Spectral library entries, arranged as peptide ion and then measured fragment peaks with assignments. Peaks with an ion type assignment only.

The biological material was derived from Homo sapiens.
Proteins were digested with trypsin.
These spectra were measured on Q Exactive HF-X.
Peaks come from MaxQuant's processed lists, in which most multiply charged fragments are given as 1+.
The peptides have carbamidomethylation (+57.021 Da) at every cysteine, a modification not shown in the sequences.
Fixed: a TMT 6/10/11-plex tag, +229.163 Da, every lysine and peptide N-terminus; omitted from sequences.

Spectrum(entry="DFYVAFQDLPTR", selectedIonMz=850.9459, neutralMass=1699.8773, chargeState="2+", mz=np.array([486.303, 230.170, 345.197, 655.329, 754.398, 175.119, 356.193, 492.266, 120.081, 373.219, 825.434, 464.271, 627.335, 1046.563, 972.503, 136.076, 391.161, 199.108, 726.402, 244.093, 469.277, 876.456, 947.494, 259.140, 158.092, 101.071, 171.113, 112.087, 462.198, 276.134, 229.118, 601.330, 1100.560, 468.293, 157.109, 219.112, 584.302]), ab=np.array([999, 475, 437, 400, 337, 331, 248, 217, 182, 168, 164, 152, 137, 113, 90, 89, 74, 74, 71, 69, 65, 61, 51, 46, 43, 42, 40, 34, 29, 28, 28, 27, 24, 22, 17, 17, 14]), assignment=["y4", "tag ion", "b1", "b3", "b4", "y1", "y3-NH3", "b2", "immonium F", "y3", "b5", "a2", "a3", "y9", "b6", "immonium Y", "FQD internal", "PT internal", "a4", "QD internal", "y4-NH3", "y7", "y8", "y2-NH3", "y1-NH3", "immonium Q", "VA internal", "immonium R-NH3", "AFQD internal", "FQ internal", "DL internal", "y5", "b7", "y4-H2O", "y1-H2O", "AF internal", "y5-NH3"])
Assignment confidence: 99%

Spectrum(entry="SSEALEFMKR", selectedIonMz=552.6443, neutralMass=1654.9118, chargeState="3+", mz=np.array([230.170, 604.315, 175.119, 810.486, 533.278, 120.081, 846.442, 717.397, 102.055, 1123.650, 646.392, 1339.723, 515.351, 158.092, 576.319, 793.460, 112.087, 317.202, 993.509, 505.284, 939.529, 1252.693, 404.234, 288.119, 818.444, 689.404, 289.207, 104.053, 922.504, 1052.611, 332.212, 157.108]), ab=np.array([999, 705, 601, 502, 460, 403, 340, 282, 222, 201, 141, 140, 122, 113, 104, 98, 96, 85, 76, 75, 73, 69, 64, 57, 52, 49, 43, 40, 36, 31, 30, 30]), assignment=["tag ion", "b4", "y1", "y4", "b3", "immonium F", "b6", "b5", "immonium E", "y7", "y3-NH3", "y9", "y2-NH3", "y1-NH3", "a4", "y4-NH3", "immonium R-NH3", "b1", "b7", "a3", "y5", "y8", "b2", "SEA internal", "a6", "a5", "a1", "immonium M", "y5-NH3", "y6", "y3^2", "y1-H2O"])
Assignment confidence: 99%

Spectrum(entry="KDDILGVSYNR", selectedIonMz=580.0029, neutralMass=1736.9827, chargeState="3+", mz=np.array([817.482, 230.170, 1100.673, 175.119, 136.076, 695.347, 921.515, 351.731, 930.568, 808.432, 1043.652, 158.092, 272.135, 223.108, 1036.542, 1015.657, 112.087, 251.103, 539.258, 1286.775, 634.886, 600.377, 1151.570, 522.231, 157.108, 289.162, 452.225]), ab=np.array([999, 714, 477, 416, 372, 169, 165, 158, 138, 122, 119, 112, 105, 80, 77, 76, 70, 68, 68, 64, 64, 51, 48, 24, 23, 23, 21]), assignment=["b3", "tag ion", "b6", "y1", "immonium Y", "y6", "y8", "b2^2", "b4", "y7", "b5", "y1-NH3", "y2-NH3", "SY-CO internal", "y9", "a5", "immonium R-NH3", "SY internal", "y4", "b8", "b8-H2O^2", "b7^2", "y10", "y4-NH3", "y1-H2O", "y2", "y3"])
Assignment confidence: 99%

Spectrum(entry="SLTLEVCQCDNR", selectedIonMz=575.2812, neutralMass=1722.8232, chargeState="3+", mz=np.array([230.170, 175.119, 430.286, 531.334, 773.462, 289.162, 644.419, 102.055, 133.043, 317.201, 852.308, 513.325, 158.092, 564.220, 272.135, 101.071, 402.291, 112.087, 692.278, 675.251, 626.408, 616.425, 951.377, 412.277, 745.465, 503.341]), ab=np.array([999, 419, 414, 311, 299, 298, 196, 193, 181, 166, 135, 118, 109, 98, 83, 77, 77, 70, 61, 42, 40, 39, 36, 35, 33, 29]), assignment=["tag ion", "y1", "b2", "b3", "b5", "y2", "b4", "immonium E", "immonium C(cam)", "b1", "y6", "b3-H2O", "y1-NH3", "y4", "y2-NH3", "immonium Q", "a2", "immonium R-NH3", "y5", "y5-NH3", "b4-H2O", "a4", "y7", "b2-H2O", "a5", "a3"])
Assignment confidence: 99%

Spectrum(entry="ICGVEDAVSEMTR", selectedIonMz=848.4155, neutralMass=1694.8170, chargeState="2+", mz=np.array([230.170, 793.388, 903.445, 175.119, 343.254, 315.259, 974.482, 407.207, 659.376, 1193.544, 259.140, 503.285, 1073.552, 908.416, 560.308, 788.419, 1037.454, 158.092, 1289.623, 631.382, 623.281, 390.182, 102.055, 133.043, 112.087, 276.167, 317.129, 104.053, 475.291, 1142.571, 1160.581, 1336.558, 722.349, 157.108, 536.250]), ab=np.array([999, 486, 397, 329, 269, 247, 244, 148, 121, 110, 105, 104, 102, 99, 96, 88, 76, 71, 69, 51, 49, 48, 47, 40, 38, 37, 35, 35, 33, 29, 29, 23, 23, 19, 19]), assignment=["tag ion", "y7", "b6", "y1", "b1", "a1", "b7", "y3", "b4", "y11", "y2-NH3", "b2", "b8", "y8", "b3", "b5", "y9", "y1-NH3", "b10", "a4", "y5", "y3-NH3", "immonium E", "immonium C(cam)", "immonium R-NH3", "y2", "CGV internal", "immonium M", "a2", "b9-H2O", "b9", "y12-NH3", "y6", "y1-H2O", "y4"])
Assignment confidence: 99%